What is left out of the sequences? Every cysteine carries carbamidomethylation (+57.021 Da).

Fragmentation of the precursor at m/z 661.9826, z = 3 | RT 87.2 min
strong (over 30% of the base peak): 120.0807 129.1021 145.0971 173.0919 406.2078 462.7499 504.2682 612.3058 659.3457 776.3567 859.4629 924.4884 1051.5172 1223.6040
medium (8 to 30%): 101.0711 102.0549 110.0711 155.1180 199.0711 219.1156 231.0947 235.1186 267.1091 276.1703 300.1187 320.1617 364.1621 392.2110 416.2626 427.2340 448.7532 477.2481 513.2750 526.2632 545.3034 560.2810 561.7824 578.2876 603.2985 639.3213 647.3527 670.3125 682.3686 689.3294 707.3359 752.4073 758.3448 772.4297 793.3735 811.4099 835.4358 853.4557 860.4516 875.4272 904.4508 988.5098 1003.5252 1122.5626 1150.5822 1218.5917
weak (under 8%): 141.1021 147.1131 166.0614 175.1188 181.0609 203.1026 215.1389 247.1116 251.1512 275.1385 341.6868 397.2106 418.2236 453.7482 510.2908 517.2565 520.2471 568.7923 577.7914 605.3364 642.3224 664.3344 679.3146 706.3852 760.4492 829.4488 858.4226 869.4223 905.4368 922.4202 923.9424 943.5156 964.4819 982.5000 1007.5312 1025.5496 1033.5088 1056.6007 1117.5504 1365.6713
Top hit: M[+15.9949]VDEKFTEESINEQIR
Probability: 0.99
Runners-up: -
Modified residues: oxidation on M1 | Monoisotopic mass: 1982.9255 Da | Error: +0.2 ppm | Source protein: Cytochrome B pre-mRNA-processing protein 6 (CBP6, P07253) | Location: 91-106 | Neutral mass: 1982.926 Da
Assignments:
175.1188 y1
416.2626 y3
545.3034 y4
659.3457 y5
772.4297 y6
859.4629 y7
988.5098 y8
1117.5504 y9
1218.5917 y10
1365.6713 y11
869.4223 y14++
247.1116 b2
642.3224 y5-NH3
219.1156 a2
101.0711 immonium Q
102.0549 immonium E
120.0807 immonium F

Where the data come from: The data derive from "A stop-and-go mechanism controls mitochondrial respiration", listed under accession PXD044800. The sample comes from Saccharomyces cerevisiae. Recorded for this sample: material: mitochondria. Protease for the digest: trypsin. The measurements were made on Orbitrap Exploris 480.